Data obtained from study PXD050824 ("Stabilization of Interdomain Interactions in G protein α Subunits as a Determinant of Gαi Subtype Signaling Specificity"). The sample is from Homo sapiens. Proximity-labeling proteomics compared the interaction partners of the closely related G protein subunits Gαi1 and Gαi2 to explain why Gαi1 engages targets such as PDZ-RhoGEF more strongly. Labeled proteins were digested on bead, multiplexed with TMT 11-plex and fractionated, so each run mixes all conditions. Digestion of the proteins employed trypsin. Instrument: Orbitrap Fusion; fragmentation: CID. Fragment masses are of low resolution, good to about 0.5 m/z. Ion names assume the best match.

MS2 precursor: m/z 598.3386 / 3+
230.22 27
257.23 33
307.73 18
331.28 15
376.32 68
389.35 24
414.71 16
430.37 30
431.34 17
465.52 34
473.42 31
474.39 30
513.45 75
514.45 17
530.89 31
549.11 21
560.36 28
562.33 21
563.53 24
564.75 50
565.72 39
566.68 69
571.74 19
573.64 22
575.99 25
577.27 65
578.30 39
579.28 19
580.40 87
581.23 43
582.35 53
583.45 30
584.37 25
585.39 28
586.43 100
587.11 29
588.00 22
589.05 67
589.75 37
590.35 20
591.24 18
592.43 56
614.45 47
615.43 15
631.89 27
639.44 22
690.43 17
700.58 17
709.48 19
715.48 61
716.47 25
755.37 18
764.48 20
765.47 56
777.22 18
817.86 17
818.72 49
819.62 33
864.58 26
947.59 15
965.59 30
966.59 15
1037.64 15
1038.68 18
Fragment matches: y1 +K[+229.1629] = 376.32 | y2 +H = 513.45 | y2++ = 257.23 | y3 +T = 614.45 | y3++ = 307.73 | y4 +T = 715.48 | y6++ +TL = 465.52 | b3 +[+229.1629]-AFN = 562.33 | b4 +Q = 690.43 | b6 +SS = 864.58 | b7 +T = 965.59 | b9++ +LT = 590.35 | b11++ +TH = 709.48 | b2-H2O = 430.37 | b8-H2O++ = 530.89 | b10-H2O++ = 631.89 | b11-H2O++ = 700.58 | parent-H2O+++ = 592.43 | y2 isotope = 514.45 | y3 isotope = 615.43 | y4 isotope = 716.47 | b7 isotope = 966.59
Best match: [+229.1629]-AFNQSSTLTTHK[+229.1629] [secure, 98%]
Modifications: a TMT 6/10/11-plex tag on the N-terminus and a TMT 6/10/11-plex tag on K12; Precursor error: +3.1 ppm; Intensity explained: 33%; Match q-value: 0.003; Measured neutral mass: 1791.994 Da; Order taken from the database: A1-N3